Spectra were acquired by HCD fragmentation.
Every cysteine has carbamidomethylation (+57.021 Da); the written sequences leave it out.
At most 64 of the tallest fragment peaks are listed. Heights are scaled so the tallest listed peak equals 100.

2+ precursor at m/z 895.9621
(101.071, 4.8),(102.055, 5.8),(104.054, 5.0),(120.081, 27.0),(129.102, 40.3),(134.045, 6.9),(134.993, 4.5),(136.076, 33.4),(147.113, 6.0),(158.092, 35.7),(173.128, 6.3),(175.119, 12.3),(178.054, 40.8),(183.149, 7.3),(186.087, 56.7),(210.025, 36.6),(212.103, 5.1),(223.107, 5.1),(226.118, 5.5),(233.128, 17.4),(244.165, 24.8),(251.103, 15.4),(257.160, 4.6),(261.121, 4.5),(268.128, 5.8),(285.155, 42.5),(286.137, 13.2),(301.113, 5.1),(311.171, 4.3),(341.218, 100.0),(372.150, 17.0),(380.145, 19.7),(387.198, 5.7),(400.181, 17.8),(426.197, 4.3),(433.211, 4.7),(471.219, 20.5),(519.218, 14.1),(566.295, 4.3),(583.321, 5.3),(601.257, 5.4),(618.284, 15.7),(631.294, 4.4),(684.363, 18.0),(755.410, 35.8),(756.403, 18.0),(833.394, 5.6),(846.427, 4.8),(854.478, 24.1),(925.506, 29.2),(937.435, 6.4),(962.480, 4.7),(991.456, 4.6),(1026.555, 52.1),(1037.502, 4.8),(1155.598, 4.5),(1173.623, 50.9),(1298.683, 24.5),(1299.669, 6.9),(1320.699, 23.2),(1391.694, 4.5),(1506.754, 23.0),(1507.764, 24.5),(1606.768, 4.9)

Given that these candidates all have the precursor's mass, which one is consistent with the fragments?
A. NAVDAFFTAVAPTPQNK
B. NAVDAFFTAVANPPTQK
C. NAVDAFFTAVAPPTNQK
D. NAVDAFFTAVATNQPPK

D
Count of matched b and y ions: 15 for A, 15 for B, 15 for C and 18 for D.

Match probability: 99%
Fragment annotation:
immonium Q 101.071
immonium F 120.081
y1-H2O 129.102
y1 147.113
a2 158.092
b2 186.087
QP internal 226.118
y2 244.165
a3 257.160
b3-NH3 268.128
b3 285.155
AVD internal 286.137
y3 341.218
b4 400.181
VDAF internal 433.211
b5 471.219
y5-NH3 566.295
y5 583.321
b6-NH3 601.257
b6 618.284
y6 684.363
y7 755.410
y8 854.478
y9 925.506
b9 937.435
y10 1026.555
y11 1173.623
y12 1320.699
y14 1506.754
y14 M+1 1507.764